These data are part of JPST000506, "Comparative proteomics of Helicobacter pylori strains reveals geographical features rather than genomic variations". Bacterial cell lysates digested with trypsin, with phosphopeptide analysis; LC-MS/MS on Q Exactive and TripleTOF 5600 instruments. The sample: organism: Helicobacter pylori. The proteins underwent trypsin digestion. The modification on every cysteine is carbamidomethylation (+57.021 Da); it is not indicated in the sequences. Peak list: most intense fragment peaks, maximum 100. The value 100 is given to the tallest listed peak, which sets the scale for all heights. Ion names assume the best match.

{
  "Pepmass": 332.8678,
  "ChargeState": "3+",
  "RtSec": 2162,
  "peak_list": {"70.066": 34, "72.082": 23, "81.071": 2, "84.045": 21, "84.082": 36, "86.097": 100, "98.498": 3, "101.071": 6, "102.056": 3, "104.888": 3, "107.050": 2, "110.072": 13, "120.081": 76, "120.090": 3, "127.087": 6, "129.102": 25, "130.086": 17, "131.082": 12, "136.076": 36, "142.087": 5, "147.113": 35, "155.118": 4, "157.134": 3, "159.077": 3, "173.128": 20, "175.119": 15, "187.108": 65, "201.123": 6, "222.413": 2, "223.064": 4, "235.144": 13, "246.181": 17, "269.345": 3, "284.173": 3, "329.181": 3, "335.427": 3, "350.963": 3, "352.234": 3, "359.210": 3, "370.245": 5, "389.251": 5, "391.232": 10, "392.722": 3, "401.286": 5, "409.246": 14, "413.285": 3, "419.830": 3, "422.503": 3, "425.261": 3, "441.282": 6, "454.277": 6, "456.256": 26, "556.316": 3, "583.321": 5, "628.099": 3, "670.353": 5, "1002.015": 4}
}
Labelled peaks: 147.113 = y(1)+ | 246.181 = y(2)+ | 409.246 = y(3)+ | 556.316 = y(4)+ | 370.245 = b(3)+ | 441.282 = b(4)+ | 129.102 = y(1)-H2O+ | 130.086 = y(1)-NH3+ | 391.232 = y(3)-H2O+ | 352.234 = b(3)-H2O+ | 413.285 = a(4)+ | 72.082 = immonium V | 84.045 = immonium Q-NH3 | 84.082 = immonium K-NH3 | 86.097 = immonium L/I | 101.071 = immonium Q | 120.081 = immonium F | 136.076 = immonium Y
ID: KIQAFYVK - 99%
Mods: none; Calculated monoisotopic mass: 995.5804 Da; Bonds covered: 5 of 7; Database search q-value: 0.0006; Residues the ladder does not order: K1-Q3